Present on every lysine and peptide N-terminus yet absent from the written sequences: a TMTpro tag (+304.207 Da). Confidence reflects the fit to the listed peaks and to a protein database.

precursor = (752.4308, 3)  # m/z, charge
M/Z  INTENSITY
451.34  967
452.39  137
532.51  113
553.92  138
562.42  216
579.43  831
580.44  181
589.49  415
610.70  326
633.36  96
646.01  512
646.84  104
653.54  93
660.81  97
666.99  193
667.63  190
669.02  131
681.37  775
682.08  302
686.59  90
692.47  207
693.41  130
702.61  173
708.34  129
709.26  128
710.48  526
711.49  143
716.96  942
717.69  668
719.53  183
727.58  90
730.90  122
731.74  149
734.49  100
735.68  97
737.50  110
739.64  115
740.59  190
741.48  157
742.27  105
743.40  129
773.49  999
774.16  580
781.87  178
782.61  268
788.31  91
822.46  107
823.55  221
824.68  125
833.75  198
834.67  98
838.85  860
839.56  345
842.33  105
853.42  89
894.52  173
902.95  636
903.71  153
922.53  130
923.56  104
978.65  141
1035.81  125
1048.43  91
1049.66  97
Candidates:
- MVGQLSEGAIAAIMQK (0.90)
Modifications: only the fixed ones; Formula: C86[13C]14H173N21[15N]4O28S2; Matched intensity: 55%; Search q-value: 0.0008
Assigned peaks: 773.49 [b_13²⁺] | 451.34 [y_1] | 716.96 [b_12²⁺] | 838.85 [b_14²⁺] | 579.43 [y_2] | 681.37 [b_11²⁺] | 902.95 [b_15²⁺] | 710.48 [y_3] | 646.01 [b_10²⁺] | 589.49 [b_9²⁺] | 823.55 [y_4] | 562.42 [y_2-NH3] | 692.47 [y_3-H2O or a_4] | 580.44 [y_2 M+1] | 894.52 [y_5] | 711.49 [y_3 M+1] | 553.92 [b_8²⁺] | 452.39 [y_1 M+1] | 824.68 [y_4 M+1] | 1049.66 [b_7]

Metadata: In terms of species, the sample is from Homo sapiens. HEK293T cells were subjected to Torin1 treatment or withdrawal of single amino acids, and newly synthesized proteins were labelled with azidohomoalanine, enriched on streptavidin and quantified by TMTpro 16plex. Sample details: strain: HEK293T; material: cultured cells; extract: AHA-labelled newly synthesized proteins, streptavidin enrichment. Enzymatic digestion was performed using trypsin. Acquired on Orbitrap Fusion Lumos with CID. Expect fragment mass errors of up to 0.5 m/z.